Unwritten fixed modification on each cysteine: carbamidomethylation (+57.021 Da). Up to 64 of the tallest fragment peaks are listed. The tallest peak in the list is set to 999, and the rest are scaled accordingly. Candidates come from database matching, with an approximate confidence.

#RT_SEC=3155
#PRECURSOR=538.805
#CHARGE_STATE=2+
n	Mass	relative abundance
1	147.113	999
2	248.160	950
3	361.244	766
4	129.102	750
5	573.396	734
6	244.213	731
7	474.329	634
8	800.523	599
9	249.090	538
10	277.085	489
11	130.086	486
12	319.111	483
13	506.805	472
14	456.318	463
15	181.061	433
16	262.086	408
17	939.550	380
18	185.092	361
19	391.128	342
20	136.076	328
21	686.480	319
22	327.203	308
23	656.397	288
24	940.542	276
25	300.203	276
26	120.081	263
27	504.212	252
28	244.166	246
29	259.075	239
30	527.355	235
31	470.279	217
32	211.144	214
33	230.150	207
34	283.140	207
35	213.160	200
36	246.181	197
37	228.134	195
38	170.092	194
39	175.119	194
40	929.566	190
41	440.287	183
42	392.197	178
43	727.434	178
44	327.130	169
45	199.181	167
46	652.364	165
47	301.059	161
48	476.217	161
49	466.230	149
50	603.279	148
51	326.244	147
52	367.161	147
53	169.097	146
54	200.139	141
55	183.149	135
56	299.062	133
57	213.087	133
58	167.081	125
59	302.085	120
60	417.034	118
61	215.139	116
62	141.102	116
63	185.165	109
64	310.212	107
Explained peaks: 147.113: y1 +K, 248.160: y2 +T, 361.244: y3 +L, 474.329: y4 +I, 573.396: y5 +V, 686.480: y6 +I, 800.523: y7 +N, 929.566: y8 +E, 277.085: b2 +M[Oxidation]E, 391.128: b3 +N, 504.212: b4 +I, 603.279: b5 +V, 129.102: y1-18, 130.086: y1-17, 230.150: y2-18, 456.318: y4-18, 213.087: b2-64, 259.075: b2-18, 327.130: b3-64, 652.364: b6-64, 249.090: a2, 476.217: a4, 506.805: prec-64^2+, 185.165: int. IV-28, 200.139: int. NI-28, 213.160: int. IV, 215.139: int. LT, 228.134: int. NI, 326.244: int. IVI, 327.203: int. NIV, 440.287: int. NIVI
Proposed peptide: M[Oxidation]ENIVILTK
Confidence: 99%
Modified residues: oxidation on M1 | Formula: C47H85N11O15S | Explained intensity: 59% | Taxon: Entamoeba histolytica

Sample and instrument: Derived from Entamoeba histolytica HM-1:IMSS. Sample details: strain: HM-1:IMSS; material: trophozoites; genotype: empty vector (pEhEx-HA mock); treatment: DSP crosslinking; medium: BIS medium; extract: anti-HA co-immunoprecipitation eluate. Protein cleavage by trypsin. For these measurements the instrument was Orbitrap Fusion Lumos.